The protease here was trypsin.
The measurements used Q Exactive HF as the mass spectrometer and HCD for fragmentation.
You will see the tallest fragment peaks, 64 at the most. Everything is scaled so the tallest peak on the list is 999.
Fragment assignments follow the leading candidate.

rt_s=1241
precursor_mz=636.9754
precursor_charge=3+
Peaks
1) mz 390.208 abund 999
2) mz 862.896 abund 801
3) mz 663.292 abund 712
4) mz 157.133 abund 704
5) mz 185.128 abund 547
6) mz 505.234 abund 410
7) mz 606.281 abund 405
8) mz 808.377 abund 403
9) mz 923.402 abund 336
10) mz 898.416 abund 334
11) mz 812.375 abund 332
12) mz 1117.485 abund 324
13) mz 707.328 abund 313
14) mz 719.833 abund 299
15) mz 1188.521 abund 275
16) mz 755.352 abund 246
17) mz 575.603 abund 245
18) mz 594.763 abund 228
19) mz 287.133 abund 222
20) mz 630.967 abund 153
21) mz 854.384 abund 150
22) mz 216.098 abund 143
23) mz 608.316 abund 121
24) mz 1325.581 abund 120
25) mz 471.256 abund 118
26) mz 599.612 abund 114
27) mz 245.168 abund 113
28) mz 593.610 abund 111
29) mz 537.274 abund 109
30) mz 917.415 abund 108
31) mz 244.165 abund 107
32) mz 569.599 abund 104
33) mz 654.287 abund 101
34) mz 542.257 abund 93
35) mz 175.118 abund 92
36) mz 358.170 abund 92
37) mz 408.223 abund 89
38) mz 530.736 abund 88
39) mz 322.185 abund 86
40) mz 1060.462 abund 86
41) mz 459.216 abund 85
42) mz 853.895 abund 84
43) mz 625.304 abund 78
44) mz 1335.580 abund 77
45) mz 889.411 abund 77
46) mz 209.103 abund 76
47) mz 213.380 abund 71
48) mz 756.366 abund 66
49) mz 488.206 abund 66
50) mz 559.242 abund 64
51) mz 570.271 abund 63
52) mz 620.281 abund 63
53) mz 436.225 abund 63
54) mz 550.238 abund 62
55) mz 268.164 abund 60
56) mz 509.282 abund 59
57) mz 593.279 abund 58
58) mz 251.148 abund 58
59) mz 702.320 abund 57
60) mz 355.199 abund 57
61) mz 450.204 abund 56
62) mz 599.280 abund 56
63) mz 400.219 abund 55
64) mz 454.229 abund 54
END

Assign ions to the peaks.
y4	390.208
y17²⁺	862.896
y13²⁺	663.292
a2	157.133
b2	185.128
y5	505.234
y6	606.281
y8	808.377
y9	923.402
y18²⁺	898.416
y16²⁺	812.375
y11	1117.485
y7	707.328
y14²⁺	719.833
y12	1188.521
y15²⁺	755.352
y17³⁺	575.603
y12²⁺	594.763
internal-ATN	287.133
parent-H2O³⁺	630.967
y17-NH3²⁺	854.384
internal-TN	216.098
y13	1325.581
b5	471.256
y18³⁺ iso1	599.612
y13-H2O²⁺	654.287
y1	175.118
internal-ATNA	358.170
y10²⁺	530.736
internal-ALH	322.185
y10	1060.462
y17-H2O²⁺	853.895
y18-H2O²⁺	889.411
internal-HA	209.103
y5-NH3	488.206
y11²⁺	559.242
y11-H2O²⁺	550.238
b3-H2O	268.164
b12-NH3²⁺	593.279
internal-LH	251.148
y18³⁺	599.280
b4	400.219
b5-NH3	454.229

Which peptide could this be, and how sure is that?
LATNALHAGHDTTTN(+0.98)GGTR
Probability: 99%